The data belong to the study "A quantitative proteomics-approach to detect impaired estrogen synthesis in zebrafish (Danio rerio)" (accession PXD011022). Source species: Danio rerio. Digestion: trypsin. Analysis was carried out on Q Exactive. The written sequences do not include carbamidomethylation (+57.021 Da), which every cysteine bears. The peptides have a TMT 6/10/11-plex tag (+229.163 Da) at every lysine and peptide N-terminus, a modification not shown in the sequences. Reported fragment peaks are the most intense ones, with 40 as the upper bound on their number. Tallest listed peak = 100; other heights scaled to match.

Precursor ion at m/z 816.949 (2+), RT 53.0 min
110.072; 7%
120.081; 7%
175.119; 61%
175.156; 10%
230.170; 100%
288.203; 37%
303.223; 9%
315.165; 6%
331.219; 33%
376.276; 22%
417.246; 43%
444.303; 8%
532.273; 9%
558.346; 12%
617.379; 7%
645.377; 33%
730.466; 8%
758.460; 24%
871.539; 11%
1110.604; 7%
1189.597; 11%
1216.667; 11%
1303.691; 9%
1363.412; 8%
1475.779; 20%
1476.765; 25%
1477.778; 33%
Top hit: TINSILTEDEIR
Chance of being right: 99%
Formula: C67[13C]4H122N17[15N]O25
Monoisotopic mass: 1631.8933 Da
Explained intensity: 74%
Bond coverage: 10 of 11
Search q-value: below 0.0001
Protein's organism: Danio rerio
Order not fixed by the main ion series: T7-E8
Peak annotations:
tag ion	230.170
y1	175.119
y3	417.246
y2	288.203
b4	645.377
b1	331.219
b5	758.460
b3	558.346
y10	1189.597
b6	871.539
b9	1216.667
a1	303.223
y4	532.273
a5	730.466
b2	444.303
a4	617.379
int(INS)	315.165